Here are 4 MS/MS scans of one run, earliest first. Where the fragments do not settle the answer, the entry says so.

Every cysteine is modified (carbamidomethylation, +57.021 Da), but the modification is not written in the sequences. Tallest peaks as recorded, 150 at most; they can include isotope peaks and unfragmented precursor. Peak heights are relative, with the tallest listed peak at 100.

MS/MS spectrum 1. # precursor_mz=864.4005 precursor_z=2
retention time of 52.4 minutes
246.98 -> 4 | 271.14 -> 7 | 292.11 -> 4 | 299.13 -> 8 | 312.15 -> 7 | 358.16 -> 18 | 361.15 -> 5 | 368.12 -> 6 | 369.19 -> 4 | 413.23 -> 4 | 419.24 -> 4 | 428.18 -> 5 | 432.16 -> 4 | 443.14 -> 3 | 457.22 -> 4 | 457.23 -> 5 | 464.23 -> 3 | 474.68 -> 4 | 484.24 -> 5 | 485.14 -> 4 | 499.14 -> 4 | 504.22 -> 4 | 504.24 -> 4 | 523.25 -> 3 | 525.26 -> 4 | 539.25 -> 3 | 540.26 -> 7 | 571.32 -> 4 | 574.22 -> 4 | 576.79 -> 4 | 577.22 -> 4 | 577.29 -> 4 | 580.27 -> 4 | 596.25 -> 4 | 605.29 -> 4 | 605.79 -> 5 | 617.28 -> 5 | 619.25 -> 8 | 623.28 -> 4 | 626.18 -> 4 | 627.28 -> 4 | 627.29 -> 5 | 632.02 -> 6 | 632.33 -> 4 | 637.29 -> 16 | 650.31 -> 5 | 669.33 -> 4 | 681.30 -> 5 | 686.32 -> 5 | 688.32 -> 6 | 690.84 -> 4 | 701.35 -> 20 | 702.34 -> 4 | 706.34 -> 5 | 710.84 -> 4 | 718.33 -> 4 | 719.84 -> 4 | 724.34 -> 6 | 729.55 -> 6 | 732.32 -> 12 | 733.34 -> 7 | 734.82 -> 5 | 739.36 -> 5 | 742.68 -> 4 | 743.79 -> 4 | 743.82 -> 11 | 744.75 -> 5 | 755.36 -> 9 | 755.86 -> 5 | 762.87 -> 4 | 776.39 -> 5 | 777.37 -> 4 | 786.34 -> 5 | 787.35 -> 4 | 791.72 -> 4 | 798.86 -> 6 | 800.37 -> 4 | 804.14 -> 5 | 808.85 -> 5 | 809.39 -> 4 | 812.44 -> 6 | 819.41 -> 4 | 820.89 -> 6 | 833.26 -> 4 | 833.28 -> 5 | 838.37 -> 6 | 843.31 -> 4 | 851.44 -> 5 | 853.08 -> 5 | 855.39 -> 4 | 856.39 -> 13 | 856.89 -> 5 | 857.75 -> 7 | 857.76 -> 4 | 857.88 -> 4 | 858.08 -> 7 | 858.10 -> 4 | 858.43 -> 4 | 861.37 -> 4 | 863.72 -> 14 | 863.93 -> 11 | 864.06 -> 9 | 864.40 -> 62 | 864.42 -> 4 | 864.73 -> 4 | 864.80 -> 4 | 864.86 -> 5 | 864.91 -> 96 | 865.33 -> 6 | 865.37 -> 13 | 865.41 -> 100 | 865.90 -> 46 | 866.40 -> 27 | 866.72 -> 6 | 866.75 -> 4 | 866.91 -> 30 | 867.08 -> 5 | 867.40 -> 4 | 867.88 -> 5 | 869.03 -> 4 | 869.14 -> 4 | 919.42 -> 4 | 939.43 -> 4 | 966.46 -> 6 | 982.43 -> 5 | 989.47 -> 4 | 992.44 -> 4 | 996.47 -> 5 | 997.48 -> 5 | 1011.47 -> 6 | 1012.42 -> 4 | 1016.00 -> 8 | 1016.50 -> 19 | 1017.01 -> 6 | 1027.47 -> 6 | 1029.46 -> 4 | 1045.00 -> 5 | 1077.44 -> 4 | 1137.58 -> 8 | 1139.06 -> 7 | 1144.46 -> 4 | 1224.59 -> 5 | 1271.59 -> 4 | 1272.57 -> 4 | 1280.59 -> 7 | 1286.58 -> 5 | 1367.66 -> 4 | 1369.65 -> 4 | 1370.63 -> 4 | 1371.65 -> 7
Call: SMAASGNLGHTPFVD(-h2o)EL (0.45); alternatively SMAASGNLGHTPFVDE(-h2o)L (0.40)
Observed mass: 1726.786 Da
Peak annotations (top candidate): 358.16 is y3, 457.23 is y4, 701.35 is y6, 939.43 is y8, 996.47 is y9, 1367.66 is y13, 719.84 is y14^2+, 755.36 is y15^2+, 820.89 is y16^2+, 361.15 is b4, 619.25 is b7, 732.32 is b8, 1027.47 is b11, 1271.59 is b13, 798.86 is b16^2+, 710.84 is y14-18^2+, 627.29 is b13-18^2+, 855.39 is parent-18^2+, 864.40 is parent^2+, 755.86 is y15^2+ isotope, 997.48 is y9 isotope

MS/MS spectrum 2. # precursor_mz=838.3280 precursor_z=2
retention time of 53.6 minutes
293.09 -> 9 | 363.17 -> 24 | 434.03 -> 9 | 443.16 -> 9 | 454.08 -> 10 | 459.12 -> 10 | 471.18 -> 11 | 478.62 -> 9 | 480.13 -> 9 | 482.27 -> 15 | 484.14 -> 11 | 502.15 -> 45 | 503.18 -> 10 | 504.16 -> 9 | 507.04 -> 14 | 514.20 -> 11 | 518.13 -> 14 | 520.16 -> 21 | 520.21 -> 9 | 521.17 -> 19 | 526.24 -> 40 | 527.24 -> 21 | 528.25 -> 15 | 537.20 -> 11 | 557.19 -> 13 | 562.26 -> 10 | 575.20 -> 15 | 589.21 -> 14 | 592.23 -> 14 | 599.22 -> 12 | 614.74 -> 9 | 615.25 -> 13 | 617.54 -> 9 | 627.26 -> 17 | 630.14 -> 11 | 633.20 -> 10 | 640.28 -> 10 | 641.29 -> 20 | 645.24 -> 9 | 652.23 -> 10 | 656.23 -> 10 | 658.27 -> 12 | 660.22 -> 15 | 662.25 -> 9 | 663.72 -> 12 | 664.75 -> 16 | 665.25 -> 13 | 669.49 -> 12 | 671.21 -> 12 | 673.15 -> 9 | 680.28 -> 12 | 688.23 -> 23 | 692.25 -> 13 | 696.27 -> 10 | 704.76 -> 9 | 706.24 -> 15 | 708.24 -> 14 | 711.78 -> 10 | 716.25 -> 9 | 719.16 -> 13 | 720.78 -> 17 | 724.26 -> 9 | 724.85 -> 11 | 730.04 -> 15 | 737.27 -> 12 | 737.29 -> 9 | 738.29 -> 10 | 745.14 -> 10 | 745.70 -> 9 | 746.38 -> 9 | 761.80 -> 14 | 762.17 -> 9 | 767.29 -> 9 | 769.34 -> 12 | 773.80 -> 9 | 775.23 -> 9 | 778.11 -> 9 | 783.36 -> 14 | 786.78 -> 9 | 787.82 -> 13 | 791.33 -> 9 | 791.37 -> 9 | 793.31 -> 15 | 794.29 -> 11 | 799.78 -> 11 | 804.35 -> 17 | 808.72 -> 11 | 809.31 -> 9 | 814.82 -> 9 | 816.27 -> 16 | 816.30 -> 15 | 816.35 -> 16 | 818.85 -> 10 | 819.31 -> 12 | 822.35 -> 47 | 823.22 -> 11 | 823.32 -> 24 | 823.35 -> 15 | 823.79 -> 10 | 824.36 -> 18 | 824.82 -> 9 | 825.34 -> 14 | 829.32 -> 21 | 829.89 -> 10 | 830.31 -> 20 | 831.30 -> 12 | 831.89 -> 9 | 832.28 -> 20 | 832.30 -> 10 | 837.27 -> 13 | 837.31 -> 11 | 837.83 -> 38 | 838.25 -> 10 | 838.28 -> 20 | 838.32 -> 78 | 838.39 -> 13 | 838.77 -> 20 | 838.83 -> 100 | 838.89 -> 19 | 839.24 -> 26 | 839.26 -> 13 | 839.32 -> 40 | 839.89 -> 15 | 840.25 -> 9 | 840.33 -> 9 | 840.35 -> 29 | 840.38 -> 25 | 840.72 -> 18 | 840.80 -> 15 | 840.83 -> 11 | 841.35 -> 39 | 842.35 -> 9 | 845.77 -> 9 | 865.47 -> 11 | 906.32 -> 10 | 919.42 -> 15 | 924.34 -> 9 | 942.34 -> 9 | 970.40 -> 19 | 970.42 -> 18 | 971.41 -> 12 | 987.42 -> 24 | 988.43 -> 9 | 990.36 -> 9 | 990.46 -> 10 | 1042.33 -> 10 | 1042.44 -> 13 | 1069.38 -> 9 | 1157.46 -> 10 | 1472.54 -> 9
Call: not identified
Observed mass: 1674.641 Da

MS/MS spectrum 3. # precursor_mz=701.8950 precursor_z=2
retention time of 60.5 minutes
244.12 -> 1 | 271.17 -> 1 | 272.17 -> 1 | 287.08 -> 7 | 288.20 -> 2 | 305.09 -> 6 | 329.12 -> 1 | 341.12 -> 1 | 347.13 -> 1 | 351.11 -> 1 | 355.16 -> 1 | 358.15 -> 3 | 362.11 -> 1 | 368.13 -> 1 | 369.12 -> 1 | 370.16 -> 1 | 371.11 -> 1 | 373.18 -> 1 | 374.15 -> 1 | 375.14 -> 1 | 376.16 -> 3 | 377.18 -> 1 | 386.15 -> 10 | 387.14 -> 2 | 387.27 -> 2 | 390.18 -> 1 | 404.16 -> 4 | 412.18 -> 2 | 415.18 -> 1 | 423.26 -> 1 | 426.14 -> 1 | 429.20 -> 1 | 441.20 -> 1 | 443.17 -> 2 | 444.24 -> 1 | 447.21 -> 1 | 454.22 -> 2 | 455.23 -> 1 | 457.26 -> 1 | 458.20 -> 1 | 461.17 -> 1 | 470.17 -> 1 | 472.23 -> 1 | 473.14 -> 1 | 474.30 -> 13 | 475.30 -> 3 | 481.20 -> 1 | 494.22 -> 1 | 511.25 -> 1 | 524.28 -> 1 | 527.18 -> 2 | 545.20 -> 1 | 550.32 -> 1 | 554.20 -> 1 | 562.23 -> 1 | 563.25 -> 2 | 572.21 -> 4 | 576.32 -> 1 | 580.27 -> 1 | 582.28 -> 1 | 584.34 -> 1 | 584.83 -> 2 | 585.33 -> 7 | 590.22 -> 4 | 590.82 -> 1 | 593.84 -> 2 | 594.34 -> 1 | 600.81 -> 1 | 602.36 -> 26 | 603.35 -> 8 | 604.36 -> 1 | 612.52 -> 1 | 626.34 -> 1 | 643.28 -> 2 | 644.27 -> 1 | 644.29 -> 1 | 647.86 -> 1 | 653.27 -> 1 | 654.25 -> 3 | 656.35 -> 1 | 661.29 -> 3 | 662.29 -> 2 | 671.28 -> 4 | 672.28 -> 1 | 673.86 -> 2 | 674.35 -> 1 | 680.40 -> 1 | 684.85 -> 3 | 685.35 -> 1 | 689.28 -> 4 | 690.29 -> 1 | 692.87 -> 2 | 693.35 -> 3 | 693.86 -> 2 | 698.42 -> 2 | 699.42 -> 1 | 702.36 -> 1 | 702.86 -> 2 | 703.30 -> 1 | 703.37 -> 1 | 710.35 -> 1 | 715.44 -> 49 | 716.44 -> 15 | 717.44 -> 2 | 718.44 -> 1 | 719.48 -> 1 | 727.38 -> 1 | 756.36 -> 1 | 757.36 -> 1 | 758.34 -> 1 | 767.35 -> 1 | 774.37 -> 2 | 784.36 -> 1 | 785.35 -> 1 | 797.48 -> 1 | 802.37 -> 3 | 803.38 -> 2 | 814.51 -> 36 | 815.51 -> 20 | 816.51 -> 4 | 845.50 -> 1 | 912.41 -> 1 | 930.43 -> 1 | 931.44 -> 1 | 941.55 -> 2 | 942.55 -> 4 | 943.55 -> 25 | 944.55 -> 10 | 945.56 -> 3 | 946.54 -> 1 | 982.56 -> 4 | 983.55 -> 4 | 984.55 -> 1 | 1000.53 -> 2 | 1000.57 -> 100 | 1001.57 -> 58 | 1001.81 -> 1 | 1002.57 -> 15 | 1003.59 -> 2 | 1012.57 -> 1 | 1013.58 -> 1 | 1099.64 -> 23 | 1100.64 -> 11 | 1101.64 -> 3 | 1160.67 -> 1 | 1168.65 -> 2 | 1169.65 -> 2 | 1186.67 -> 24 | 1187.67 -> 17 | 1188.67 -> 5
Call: GRSVGEVLQSVLR as its M+3 isotope (0.90)
Formula: C59H106N20O19 | Calculated monoisotopic mass: 1398.7943 Da | Observed mass: 1401.775 Da (M+3 peak)
Peak annotations: 288.20 is y2, 387.27 is y3, 474.30 is y4, 602.36 is y5, 715.44 is y6, 814.51 is y7, 943.55 is y8, 1000.57 is y9, 1099.64 is y10, 550.32 is y10^2+, 1186.67 is y11, 593.84 is y11^2+, 271.17 is y2-17, 584.34 is y5-18, 585.33 is y5-17, 797.48 is y7-17, 982.56 is y9-18, 983.55 is y9-17, 1168.65 is y11-18, 584.83 is y11-18^2+, 244.12 is int(SVG), 475.30 is y4 isotope, 594.34 is y11^2+ isotope, 603.35 is y5 isotope, 604.36 is y5 2nd isotope, 716.44 is y6 isotope, 717.44 is y6 2nd isotope, 815.51 is y7 isotope, 816.51 is y7 2nd isotope, 944.55 is y8 isotope, 945.56 is y8 2nd isotope, 984.55 is y9-17 isotope, 1001.57 is y9 isotope, 1002.57 is y9 2nd isotope, 1003.59 is y9 3rd isotope, 1100.64 is y10 isotope, 1101.64 is y10 2nd isotope, 1169.65 is y11-18 isotope, 1187.67 is y11 isotope, 1188.67 is y11 2nd isotope

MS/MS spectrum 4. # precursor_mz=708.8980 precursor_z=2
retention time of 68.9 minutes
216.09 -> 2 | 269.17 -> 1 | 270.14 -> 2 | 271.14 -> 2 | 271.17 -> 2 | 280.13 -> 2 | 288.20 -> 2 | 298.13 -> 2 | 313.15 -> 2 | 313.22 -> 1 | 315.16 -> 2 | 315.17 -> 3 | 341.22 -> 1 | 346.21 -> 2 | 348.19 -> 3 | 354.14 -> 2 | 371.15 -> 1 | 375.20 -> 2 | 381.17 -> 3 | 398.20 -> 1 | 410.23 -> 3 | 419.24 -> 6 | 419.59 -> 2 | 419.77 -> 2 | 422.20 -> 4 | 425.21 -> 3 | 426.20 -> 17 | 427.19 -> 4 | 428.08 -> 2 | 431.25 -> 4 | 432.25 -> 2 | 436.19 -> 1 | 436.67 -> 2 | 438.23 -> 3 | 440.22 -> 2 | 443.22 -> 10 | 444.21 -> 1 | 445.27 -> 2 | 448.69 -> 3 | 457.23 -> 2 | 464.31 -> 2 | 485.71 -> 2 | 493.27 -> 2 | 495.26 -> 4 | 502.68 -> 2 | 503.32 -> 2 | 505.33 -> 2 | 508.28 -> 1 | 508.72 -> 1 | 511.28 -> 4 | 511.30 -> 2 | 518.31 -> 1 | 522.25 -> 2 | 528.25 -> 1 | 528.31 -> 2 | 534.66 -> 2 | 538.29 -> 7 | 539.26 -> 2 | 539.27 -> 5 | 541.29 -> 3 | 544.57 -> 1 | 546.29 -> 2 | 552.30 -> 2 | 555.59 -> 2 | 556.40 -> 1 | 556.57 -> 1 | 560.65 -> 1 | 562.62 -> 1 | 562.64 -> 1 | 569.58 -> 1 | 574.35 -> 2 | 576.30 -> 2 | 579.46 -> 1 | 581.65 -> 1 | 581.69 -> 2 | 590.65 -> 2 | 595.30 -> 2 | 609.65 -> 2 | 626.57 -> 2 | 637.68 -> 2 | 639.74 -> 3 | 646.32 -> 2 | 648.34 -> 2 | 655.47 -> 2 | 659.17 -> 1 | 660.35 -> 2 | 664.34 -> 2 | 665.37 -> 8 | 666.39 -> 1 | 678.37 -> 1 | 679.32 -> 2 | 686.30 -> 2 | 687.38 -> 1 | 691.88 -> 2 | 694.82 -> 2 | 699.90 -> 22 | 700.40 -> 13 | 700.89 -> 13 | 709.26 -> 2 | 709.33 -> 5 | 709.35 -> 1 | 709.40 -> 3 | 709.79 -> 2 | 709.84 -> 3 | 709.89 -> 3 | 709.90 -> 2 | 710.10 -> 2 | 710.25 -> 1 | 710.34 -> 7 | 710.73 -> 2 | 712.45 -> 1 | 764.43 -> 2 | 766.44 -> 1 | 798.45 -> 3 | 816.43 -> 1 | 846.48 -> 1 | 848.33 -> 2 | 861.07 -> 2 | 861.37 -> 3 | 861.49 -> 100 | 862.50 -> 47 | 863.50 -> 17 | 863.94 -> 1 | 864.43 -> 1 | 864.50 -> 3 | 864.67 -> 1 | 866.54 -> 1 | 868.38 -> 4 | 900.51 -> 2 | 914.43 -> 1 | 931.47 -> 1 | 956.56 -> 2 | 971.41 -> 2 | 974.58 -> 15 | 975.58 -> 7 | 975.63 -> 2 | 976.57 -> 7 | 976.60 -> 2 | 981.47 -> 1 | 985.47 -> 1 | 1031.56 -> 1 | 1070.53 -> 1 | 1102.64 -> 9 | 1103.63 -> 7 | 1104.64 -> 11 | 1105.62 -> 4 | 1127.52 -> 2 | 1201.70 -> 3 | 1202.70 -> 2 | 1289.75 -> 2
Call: QSVQIPVFVMIR (0.99)
Formula: C65H109N17O16S | Calculated monoisotopic mass: 1415.7959 Da | Observed mass: 1415.781 Da
Peak annotations: 288.20 is y2, 419.24 is y3, 518.31 is y4, 665.37 is y5, 764.43 is y6, 861.49 is y7, 431.25 is y7^2+, 974.58 is y8, 1102.64 is y9, 1201.70 is y10, 216.09 is b2, 315.17 is b3, 443.22 is b4, 271.17 is y2-17, 648.34 is y5-17, 425.21 is b4-18, 426.20 is b4-17, 538.29 is b5-18, 539.27 is b5-17, 699.90 is parent-18^2+, 341.22 is int(VQI), 346.21 is int(VFV), 687.38 is int(PVFVMI), 700.40 is parent-18^2+ isotope, 700.89 is parent-18^2+ 2nd isotope, 862.50 is y7 isotope, 863.50 is y7 2nd isotope, 864.50 is y7 3rd isotope, 975.58 is y8 isotope, 976.57 is y8 2nd isotope, 1103.63 is y9 isotope, 1202.70 is y10 isotope

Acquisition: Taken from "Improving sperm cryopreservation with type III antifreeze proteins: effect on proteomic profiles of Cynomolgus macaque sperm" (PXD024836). Conditions of this sample: organism: Macaca fascicularis; material: sperm. Enzyme: trypsin. Spectrometer: timsTOF Pro.